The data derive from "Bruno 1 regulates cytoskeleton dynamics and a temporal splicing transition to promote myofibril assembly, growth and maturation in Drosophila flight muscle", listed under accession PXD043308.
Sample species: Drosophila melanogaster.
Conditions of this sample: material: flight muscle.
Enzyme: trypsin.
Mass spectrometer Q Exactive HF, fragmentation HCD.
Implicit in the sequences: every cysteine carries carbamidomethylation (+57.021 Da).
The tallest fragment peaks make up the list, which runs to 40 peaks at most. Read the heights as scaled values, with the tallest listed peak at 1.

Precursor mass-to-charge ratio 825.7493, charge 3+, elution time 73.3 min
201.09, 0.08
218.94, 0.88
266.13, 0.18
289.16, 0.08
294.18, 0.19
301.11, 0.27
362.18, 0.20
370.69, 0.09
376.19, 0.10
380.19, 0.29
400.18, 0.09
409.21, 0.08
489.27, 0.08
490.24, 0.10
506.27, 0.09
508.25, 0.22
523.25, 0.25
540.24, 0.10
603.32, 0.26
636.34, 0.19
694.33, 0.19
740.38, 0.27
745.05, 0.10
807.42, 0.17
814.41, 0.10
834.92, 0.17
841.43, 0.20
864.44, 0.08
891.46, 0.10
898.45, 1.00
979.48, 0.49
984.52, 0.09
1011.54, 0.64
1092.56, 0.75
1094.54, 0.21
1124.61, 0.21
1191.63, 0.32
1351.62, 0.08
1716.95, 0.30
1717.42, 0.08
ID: EIHQWLSEAEQLLGTHNLSGGR (high, 99%)
Precursor error: -1.7 ppm | Explained intensity: 54% | From protein: Muscle-specific protein 300 kDa (Msp300, M9MRD1) | Residues: 1407-1428 | Measured neutral mass: 2474.226 Da | Residues the ladder does not order: E1-H3, S7-A9, E10-Q11, G20-R22
Matched peaks:
201.09, 0.08 [internal-EA]
218.94, 0.88 [unknown]
266.13, 0.18 [internal-HQ]
289.16, 0.08 [y_3]
294.18, 0.19 [unknown]
301.11, 0.27 [unknown]
362.18, 0.20 [b_3-H2O]
370.69, 0.09 [y_7++]
376.19, 0.10 [y_4]
380.19, 0.29 [b_3]
400.18, 0.09 [unknown]
409.21, 0.08 [unknown]
489.27, 0.08 [y_5]
490.24, 0.10 [b_4-H2O]
506.27, 0.09 [y_10++]
508.25, 0.22 [b_4]
523.25, 0.25 [unknown]
540.24, 0.10 [unknown]
603.32, 0.26 [y_6]
636.34, 0.19 [unknown]
694.33, 0.19 [b_5]
740.38, 0.27 [y_7]
745.05, 0.10 [unknown]
807.42, 0.17 [b_6]
814.41, 0.10 [unknown]
834.92, 0.17 [y_16++]
841.43, 0.20 [y_8]
864.44, 0.08 [unknown]
891.46, 0.10 [y_17++]
898.45, 1.00 [y_9]
979.48, 0.49 [unknown]
984.52, 0.09 [y_18++]
1011.54, 0.64 [y_10]
1092.56, 0.75 [unknown]
1094.54, 0.21 [b_9]
1124.61, 0.21 [y_11]
1191.63, 0.32 [unknown]
1351.62, 0.08 [b_11]
1716.95, 0.30 [unknown]
1717.42, 0.08 [unknown]